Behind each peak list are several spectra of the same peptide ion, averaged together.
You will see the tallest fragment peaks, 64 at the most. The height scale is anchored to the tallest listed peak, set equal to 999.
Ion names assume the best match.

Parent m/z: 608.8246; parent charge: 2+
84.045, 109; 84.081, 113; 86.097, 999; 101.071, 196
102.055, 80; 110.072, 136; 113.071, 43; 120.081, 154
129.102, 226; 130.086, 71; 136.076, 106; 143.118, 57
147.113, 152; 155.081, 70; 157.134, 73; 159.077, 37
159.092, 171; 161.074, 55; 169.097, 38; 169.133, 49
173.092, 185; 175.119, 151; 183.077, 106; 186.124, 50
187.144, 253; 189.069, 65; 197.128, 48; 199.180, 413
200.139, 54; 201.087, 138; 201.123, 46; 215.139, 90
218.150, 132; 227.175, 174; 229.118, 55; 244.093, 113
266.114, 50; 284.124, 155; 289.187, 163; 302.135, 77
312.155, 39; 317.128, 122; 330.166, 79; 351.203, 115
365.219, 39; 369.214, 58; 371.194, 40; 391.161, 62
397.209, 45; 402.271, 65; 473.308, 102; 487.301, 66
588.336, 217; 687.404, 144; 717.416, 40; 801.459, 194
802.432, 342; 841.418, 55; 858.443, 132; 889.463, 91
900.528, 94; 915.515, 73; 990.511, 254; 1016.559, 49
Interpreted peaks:
84.045: E-H2O immonium
84.081: K-NH3 immonium
86.097: L/I immonium
102.055: a1+
129.102: y1-H2O+
130.086: y1-NH3+
147.113: y1+
173.092: a2+
183.077: b2-H2O+
187.144: TI-CO internal
197.128: TI-H2O internal
200.139: y2-H2O+
201.087: b2+
201.123: y2-NH3+
215.139: TI internal
218.150: y2+
229.118: ID internal
284.124: b3-H2O+
289.187: y3+
302.135: b3+
312.155: TID-H2O internal
330.166: TID internal
371.194: N(deam)ALA internal
397.209: b4-H2O+
402.271: y4+
473.308: y5+
588.336: y6+
687.404: y7+
802.432: y8+
915.515: y9+
1016.559: y10+
Top hit: EATIDVN(deam)ALAAK - high, 99%
Modifications: deamidation on N7; Explained intensity: 56%; Cleavages seen: 10 of 11; Species: Escherichia coli; Stretches of unproven order: E1-A2

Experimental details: Sample: Escherichia coli. Peptides were fragmented with HCD.